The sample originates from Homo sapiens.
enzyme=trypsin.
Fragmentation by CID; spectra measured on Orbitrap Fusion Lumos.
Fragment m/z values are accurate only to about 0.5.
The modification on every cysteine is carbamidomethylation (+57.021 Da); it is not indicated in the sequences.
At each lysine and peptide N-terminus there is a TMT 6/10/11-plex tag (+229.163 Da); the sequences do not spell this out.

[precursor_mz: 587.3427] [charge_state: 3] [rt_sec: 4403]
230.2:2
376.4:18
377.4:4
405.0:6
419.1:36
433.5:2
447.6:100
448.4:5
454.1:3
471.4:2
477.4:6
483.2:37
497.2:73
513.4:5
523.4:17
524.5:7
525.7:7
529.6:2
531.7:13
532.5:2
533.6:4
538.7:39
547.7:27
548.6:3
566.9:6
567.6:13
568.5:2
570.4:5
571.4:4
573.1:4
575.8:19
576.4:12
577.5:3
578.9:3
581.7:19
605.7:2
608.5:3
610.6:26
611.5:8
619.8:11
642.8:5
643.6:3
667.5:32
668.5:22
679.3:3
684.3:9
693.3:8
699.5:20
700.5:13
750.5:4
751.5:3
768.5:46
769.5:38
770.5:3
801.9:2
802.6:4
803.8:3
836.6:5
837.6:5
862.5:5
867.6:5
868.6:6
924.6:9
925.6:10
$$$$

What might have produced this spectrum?
* IQVEHGVTGSFK - 99%

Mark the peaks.
  376.4 y1
  523.4 y2
  667.5 y4
  768.5 y5
  867.6 y6
  924.6 y7
  531.7 y8++
  471.4 b2
  699.5 b4
  836.6 b5
  419.1 b5++
  447.6 b6++
  497.2 b7++
  547.7 b8++
  575.8 b9++
  619.8 b10++
  693.3 b11++
  750.5 y5-H2O
  610.6 y3 or b10-H2O++
  581.7 parent-H2O+++
  377.4 y1 isotope
  524.5 y2 isotope

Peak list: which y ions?
y1, y2, y4, y5, y6, y7 and y8.

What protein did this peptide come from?
Phosphatidylinositol 4-phosphate 3-kinase C2 domain-containing subunit beta (PIK3C2B, O00750), residues 1141 to 1152.